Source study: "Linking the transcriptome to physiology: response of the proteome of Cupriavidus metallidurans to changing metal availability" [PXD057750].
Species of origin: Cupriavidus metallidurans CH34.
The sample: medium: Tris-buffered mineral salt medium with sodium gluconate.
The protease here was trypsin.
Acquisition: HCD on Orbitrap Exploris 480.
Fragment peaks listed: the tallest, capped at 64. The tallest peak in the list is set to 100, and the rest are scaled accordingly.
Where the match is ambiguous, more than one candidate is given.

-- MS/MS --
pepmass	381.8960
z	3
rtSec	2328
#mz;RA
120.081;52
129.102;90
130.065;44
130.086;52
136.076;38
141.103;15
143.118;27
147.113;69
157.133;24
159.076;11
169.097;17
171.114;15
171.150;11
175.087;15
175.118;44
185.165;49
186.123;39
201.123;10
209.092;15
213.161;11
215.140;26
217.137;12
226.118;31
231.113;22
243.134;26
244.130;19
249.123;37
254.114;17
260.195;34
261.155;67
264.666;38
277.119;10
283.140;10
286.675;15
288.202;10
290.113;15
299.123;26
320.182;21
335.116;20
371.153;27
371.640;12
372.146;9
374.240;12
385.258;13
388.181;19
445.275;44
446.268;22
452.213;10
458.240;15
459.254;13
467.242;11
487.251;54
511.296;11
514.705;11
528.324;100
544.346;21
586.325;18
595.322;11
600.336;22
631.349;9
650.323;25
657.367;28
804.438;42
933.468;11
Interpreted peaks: {"y1-H2O": 129.102, "y1-NH3": 130.086, "y1": 147.113, "b4 2+": 244.130, "y2": 261.155, "b3-NH3": 371.153, "y3": 374.240, "b3": 388.181, "y4": 445.275, "a4": 459.254, "b4": 487.251, "y5": 544.346, "b5": 600.336}
Candidate sequences:
  DSK[Carbamidomethyl]VIVAINK (prob. 65%)
  another sequence or form (prob. 35%)
Measured neutral mass: 1142.666 Da